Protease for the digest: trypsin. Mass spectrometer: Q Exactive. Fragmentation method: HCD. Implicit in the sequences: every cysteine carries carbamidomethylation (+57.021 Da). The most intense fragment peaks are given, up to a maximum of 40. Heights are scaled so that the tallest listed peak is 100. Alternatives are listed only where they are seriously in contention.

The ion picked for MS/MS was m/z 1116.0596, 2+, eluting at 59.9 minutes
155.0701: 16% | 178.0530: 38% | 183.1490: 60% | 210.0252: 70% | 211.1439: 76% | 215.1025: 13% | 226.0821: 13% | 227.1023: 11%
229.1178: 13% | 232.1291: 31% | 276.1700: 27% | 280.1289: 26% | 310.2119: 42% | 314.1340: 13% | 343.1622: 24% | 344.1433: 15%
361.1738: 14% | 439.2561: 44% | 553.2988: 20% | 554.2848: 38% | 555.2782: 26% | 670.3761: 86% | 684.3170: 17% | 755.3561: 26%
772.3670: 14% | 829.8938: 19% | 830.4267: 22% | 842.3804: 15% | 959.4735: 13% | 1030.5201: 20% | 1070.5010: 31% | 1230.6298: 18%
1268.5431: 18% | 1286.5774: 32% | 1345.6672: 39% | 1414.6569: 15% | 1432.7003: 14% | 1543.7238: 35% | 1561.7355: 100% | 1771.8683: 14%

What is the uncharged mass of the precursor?
Evaluating 2 × (m/z − 1.00728) gives 2230.105 Da.

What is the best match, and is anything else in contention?
1. FKPLAGTDEASLDSEPLVENV: 99%

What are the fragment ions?
183.1490 internal-PL-CO, 211.1439 internal-PL, 215.1025 y2-NH3, 227.1023 internal-EP, 229.1178 internal-LD, 232.1291 y2, 276.1700 b2, 310.2119 internal-PLV, 314.1340 internal-SEP, 343.1622 y3-H2O, 344.1433 y3-NH3, 361.1738 y3, 439.2561 internal-EPLV, 553.2988 internal-PLVEN, 555.2782 internal-PLAGTD, 670.3761 y6, 772.3670 b15-H2O(2+), 829.8938 b16(2+), 830.4267 b8, 959.4735 b9, 1030.5201 b10, 1230.6298 b12, 1345.6672 b13, 1414.6569 b14-H2O, 1432.7003 b14, 1543.7238 b15-H2O, 1561.7355 b15, 1771.8683 b17

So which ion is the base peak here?
What appears at m/z 1561.7355 is b15, namely the first 15 residues (FKPLAGTDEASLDSE), charge 1+.

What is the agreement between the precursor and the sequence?
Theoretical m/z 1116.0575; mass error +1.9 ppm.

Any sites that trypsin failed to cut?
Count: 0.